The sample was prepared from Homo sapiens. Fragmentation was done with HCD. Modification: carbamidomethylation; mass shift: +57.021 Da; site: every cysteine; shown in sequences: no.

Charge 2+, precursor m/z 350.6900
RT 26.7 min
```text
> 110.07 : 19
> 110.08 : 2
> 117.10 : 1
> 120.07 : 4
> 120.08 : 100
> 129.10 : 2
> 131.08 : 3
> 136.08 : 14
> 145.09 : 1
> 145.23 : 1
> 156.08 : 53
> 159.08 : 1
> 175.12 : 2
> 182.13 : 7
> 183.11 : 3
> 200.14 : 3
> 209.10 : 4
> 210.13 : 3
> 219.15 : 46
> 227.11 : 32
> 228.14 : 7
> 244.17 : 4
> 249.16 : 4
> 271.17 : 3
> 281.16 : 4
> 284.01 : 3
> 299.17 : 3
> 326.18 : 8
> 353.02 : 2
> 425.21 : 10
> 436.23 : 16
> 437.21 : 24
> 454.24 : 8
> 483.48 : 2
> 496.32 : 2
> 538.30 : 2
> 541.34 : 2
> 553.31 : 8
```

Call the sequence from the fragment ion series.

The precursor, m/z 350.6900 with charge state 2+, has neutral mass 699.365 Da.

y ions in order from the C-terminus, measured from water plus a proton (19.018):
y1 156.08: +137.06 = H
y2 227.11: +71.03 = A
y3 326.18: +99.07 = V
y4 454.24: +128.06 = Q
y5 553.31: +99.07 = V
From: last y ion; to: whole peptide (MH+); difference: 147.06 = F

Sequence matched: FVQVAH (theoretical mass 699.370 Da).

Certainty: 0.90
Fragment matches:
110.07 Imm-H
120.08 Imm-F
156.08 y_1
200.14 internal-VQ-CO
209.10 y_2-H2O
219.15 a_2
227.11 y_2
228.14 internal-VQ
299.17 internal-QVA
326.18 y_3
436.23 y_4-H2O
437.21 y_4-NH3
454.24 y_4
553.31 y_5